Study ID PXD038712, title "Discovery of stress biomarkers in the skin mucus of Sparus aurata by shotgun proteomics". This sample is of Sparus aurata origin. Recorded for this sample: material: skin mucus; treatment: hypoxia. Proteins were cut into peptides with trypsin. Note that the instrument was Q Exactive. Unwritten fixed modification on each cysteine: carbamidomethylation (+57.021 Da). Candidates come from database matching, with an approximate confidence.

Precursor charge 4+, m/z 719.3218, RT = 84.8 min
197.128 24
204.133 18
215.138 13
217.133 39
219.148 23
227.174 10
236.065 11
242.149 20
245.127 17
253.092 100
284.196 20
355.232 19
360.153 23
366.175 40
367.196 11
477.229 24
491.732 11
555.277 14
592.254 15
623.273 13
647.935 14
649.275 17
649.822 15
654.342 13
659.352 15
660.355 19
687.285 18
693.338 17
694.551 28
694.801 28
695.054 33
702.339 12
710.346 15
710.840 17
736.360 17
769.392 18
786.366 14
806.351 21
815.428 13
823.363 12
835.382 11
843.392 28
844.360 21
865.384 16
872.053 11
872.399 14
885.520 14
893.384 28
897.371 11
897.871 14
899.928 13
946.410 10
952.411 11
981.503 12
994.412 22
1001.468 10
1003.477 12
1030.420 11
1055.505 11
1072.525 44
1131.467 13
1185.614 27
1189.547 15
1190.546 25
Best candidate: VPFDAATLHESSAM(+15.99)AAQHGMVDDGSGEK
Estimated confidence: high, 90%
Competing matches: nothing close
Modified residues: oxidation on M14
Calculated mass: 2873.2596 Da
Explained intensity: 30%
Bond coverage: 11 of 27
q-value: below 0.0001
Protein: Gelsolin (GSN, A0A671YZN2)
Residues: 409-436
Neutral mass: 2873.258 Da
Fragment assignments:
197.128 24 b2+
204.133 18 unknown
215.138 13 unknown
217.133 39 unknown
219.148 23 unknown
227.174 10 unknown
236.065 11 unknown
242.149 20 unknown
245.127 17 unknown
253.092 100 unknown
284.196 20 unknown
355.232 19 unknown
360.153 23 int PFD
366.175 40 unknown
367.196 11 unknown
477.229 24 y5+
491.732 11 unknown
555.277 14 unknown
592.254 15 y6+
623.273 13 unknown
647.935 14 unknown
649.275 17 unknown
649.822 15 unknown
654.342 13 unknown
659.352 15 unknown
660.355 19 unknown
687.285 18 y20+++
693.338 17 unknown
694.551 28 y27++++
694.801 28 y27++++ isotope
695.054 33 y27++++ 2nd isotope
702.339 12 b7+
710.346 15 unknown
710.840 17 unknown
736.360 17 unknown
769.392 18 unknown
786.366 14 unknown
806.351 21 y8+
815.428 13 b8+
823.363 12 unknown
835.382 11 unknown
843.392 28 unknown
844.360 21 y25+++
865.384 16 unknown
872.053 11 unknown
872.399 14 b17++
885.520 14 unknown
893.384 28 y26+++
897.371 11 y18++
897.871 14 y18++ isotope
899.928 13 unknown
946.410 10 unknown
952.411 11 unknown
981.503 12 unknown
994.412 22 y10+
1001.468 10 unknown
1003.477 12 unknown
1030.420 11 y20++
1055.505 11 unknown
1072.525 44 unknown
1131.467 13 y11+
1185.614 27 unknown
1189.547 15 unknown
1190.546 25 unknown